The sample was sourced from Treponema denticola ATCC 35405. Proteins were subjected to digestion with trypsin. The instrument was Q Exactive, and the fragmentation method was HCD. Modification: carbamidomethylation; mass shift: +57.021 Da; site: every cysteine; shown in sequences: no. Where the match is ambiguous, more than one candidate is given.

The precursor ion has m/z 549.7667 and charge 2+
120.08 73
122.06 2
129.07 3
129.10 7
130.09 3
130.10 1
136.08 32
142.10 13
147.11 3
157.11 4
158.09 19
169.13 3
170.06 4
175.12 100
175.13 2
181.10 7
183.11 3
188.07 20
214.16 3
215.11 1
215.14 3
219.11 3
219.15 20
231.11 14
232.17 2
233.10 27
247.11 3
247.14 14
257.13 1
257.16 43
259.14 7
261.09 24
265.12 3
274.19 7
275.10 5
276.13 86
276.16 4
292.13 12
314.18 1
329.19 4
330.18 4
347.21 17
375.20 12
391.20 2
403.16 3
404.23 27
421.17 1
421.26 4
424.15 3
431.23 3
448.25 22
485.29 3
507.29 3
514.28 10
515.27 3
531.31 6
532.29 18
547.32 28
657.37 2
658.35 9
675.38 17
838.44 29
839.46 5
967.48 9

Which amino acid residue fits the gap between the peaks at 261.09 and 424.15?
With a residue mass of 163.06, tyrosine (Y) matches the gap of 163.06.

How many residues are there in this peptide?
It contains 9 residues.

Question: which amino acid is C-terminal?
It is arginine (R).

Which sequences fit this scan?
MEYQVTATR
How sure: 99%
Competing matches: none

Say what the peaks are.
136.08 = immonium Y | 157.11 = y1-H2O+ | 158.09 = y1-NH3+ | 175.12 = y1+ | 233.10 = a2+ | 259.14 = y2-NH3+ | 261.09 = b2+ | 276.16 = y2+ | 292.13 = YQ internal | 329.19 = y3-H2O+ | 330.18 = y3-NH3+ | 347.21 = y3+ | 391.20 = YQV internal | 403.16 = EYQ-H2O internal | 421.17 = EYQ internal | 424.15 = b3+ | 431.23 = y4-NH3+ | 448.25 = y4+ | 547.32 = y5+ | 657.37 = y6-H2O+ | 658.35 = y6-NH3+ | 675.38 = y6+ | 838.44 = y7+ | 967.48 = y8+

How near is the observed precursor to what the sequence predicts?
The expected m/z is 549.7660, making the error +1.2 ppm.

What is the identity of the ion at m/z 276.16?
Identity of m/z 276.16: y2+ - the last 2 residues (TR), charge 1+.

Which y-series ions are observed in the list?
y1, y2, y3, y4, y5, y6, y7 and y8.

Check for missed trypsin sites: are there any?
Missed sites: 0.